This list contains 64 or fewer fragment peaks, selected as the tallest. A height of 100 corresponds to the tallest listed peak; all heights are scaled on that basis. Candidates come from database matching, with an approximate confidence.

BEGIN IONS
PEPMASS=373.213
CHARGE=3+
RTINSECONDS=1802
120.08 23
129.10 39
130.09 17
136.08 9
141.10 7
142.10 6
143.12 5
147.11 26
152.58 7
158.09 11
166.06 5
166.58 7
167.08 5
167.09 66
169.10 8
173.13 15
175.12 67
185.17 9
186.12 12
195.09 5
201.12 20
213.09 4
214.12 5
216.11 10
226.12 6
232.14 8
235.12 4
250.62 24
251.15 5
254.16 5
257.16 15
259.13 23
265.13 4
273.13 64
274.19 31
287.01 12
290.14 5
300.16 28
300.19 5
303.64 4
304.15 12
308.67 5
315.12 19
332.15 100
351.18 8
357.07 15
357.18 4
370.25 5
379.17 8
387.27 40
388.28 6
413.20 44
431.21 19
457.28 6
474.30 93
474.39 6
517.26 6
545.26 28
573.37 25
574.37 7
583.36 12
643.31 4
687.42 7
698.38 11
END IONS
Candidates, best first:
1) [+57.0215]-HHVNVSLVR (prob. 0.45)
2) H[+57.0215]HVNVSLVR (prob. 0.30)
3) HH[+57.0215]VNVSLVR (prob. 0.15)
The fragments leave the site open.
Taxon: Cupriavidus metallidurans | Observed mass: 1116.617 Da
Peak annotations for the first candidate: 332.15 is b2+ | 474.30 is y4+ | 175.12 is y1+ | 167.09 is a1+ | 273.13 is b4++ | 413.20 is b3-H2O+ | 387.27 is y3+ | 274.19 is y2+ | 545.26 is b4+ | 573.37 is y5+ | 201.12 is SL internal | 431.21 is b3+ | 257.16 is y2-NH3+ | 173.13 is SL-CO internal | 304.15 is a2+ | 186.12 is VN-CO internal | 158.09 is y1-NH3+ | 216.11 is b3++ | 351.18 is HVN internal | 687.42 is y6+ | 166.58 is b2++ | 517.26 is a4+ | 195.09 is b1+ | 214.12 is VN internal | 370.25 is y3-NH3+ | 300.19 is VSL internal | 357.18 is b6-H2O++

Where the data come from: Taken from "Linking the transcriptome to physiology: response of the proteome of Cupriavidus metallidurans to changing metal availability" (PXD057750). Species: Cupriavidus metallidurans CH34. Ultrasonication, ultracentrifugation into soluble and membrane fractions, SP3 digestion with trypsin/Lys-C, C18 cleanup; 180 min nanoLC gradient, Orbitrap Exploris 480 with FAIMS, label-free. Sample conditions: medium: Tris-buffered mineral salt medium with sodium gluconate. Proteins were proteolysed with trypsin. Precursors were fragmented using HCD; instrument: Orbitrap Exploris 480.